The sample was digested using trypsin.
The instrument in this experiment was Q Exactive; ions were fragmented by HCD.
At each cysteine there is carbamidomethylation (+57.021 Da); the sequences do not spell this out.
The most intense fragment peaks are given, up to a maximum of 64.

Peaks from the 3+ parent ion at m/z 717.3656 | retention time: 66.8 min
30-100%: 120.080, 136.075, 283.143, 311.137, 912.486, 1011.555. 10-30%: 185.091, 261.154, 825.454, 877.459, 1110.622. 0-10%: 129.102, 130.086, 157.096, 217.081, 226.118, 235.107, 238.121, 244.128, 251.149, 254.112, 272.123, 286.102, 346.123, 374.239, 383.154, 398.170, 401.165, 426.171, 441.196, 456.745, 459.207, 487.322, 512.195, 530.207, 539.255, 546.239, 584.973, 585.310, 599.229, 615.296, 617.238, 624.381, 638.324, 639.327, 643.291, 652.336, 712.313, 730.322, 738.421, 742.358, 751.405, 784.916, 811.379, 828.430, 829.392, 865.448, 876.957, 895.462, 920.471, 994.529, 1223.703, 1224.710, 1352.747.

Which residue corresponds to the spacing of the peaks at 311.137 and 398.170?
The match is serine (S): gap 87.033, residue mass 87.032.

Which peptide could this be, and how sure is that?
{"YFSPSSEELVVSSNHLLNK": 0.99}

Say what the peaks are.
261.15 is y2; 374.24 is y3; 487.32 is y4; 624.38 is y5; 738.42 is y6; 825.45 is y7; 912.49 is y8; 456.75 is y8++; 1011.56 is y9; 1110.62 is y10; 1223.70 is y11; 1352.75 is y12; 784.92 is y14++; 828.43 is y15++; 876.96 is y16++; 584.97 is y16+++; 920.47 is y17++; 311.14 is b2; 398.17 is b3; 129.10 is y1-H2O; 130.09 is y1-NH3; 244.13 is y2-NH3; 895.46 is y8-NH3; 994.53 is y9-NH3; 283.14 is a2; 157.10 is internal SP-CO; 185.09 is internal SP; 217.08 is internal SE; 235.11 is internal FS; 251.15 is internal HL; 254.11 is internal SPS-H2O; 272.12 is internal SPS; 346.12 is internal SEE; 401.17 is internal PSSE; 426.17 is internal SSNH; 459.21 is internal SEEL; 530.21 is internal PSSEE; 643.29 is internal PSSEEL; 120.08 is immonium F; 136.08 is immonium Y; 585.31 is y16+++ 13C; 877.46 is y16++ 13C; 1224.71 is y11 13C